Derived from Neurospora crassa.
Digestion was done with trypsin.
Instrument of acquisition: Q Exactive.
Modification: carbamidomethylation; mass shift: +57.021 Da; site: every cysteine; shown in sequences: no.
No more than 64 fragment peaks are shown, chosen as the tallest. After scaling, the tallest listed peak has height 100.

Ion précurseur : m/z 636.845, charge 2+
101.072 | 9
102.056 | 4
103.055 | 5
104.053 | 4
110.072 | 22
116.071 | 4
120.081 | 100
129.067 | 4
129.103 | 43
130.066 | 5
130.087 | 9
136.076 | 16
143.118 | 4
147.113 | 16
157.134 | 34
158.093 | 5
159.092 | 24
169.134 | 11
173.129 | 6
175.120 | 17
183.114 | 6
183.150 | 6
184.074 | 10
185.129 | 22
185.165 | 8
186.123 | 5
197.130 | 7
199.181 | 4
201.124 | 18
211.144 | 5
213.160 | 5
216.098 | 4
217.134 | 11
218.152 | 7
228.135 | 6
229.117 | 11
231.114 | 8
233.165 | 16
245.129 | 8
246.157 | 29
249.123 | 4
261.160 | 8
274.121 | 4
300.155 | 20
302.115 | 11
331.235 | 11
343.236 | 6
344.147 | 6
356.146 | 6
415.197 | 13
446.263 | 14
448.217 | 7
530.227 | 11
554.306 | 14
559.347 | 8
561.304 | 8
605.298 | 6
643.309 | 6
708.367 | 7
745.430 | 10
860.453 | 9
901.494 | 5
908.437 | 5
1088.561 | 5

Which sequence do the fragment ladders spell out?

Precursor (2+) at m/z 636.845: neutral mass 1271.675 Da.

The y series is read from the C-terminus and starts from water plus a proton (19.018):
y1 147.113: +128.095 = K
y2 218.152: +71.039 = A
y3 331.235: +113.083 = L/I
y4 446.263: +115.028 = D
y5 559.347: +113.084 = L/I
y6 745.430: +186.083 = W
y7 860.453: +115.023 = D
y9 1088.561: +228.108 = a gap that fits D + L/I, or E + V, or M + P (order open)
Beyond the last y ion, up to the whole peptide (MH+): 184.12 = a gap that fits A + L/I (order open)

Here is the b series, read from the N-terminus and starting from a proton (1.007):
b2 185.129: +184.122 = a gap that fits A + L/I (order open)
b3 300.155: +115.026 = D

Joining the ladders at b 300.155 and y 860.453: 113.08 = L/I

Partial sequence: {184.122}DLDWLDLAK. L is written for L/I.

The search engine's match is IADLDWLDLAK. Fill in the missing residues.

184.122 Da is IA, whose residues add up to 184.121.
The peptide's calculated mass is 1271.676 Da.

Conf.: 99%
Peaks accounted for: 129.103 -> y1-H2O | 130.087 -> y1-NH3 | 147.113 -> y1 | 157.134 -> a2 | 159.092 -> immonium W | 185.129 -> b2 | 201.124 -> y2-NH3 | 218.152 -> y2 | 300.155 -> b3 | 331.235 -> y3 | 344.147 -> int(DLD) | 415.197 -> int(LDW) | 446.263 -> y4 | 530.227 -> int(DLDW) | 559.347 -> y5 | 745.430 -> y6 | 860.453 -> y7 | 1088.561 -> y9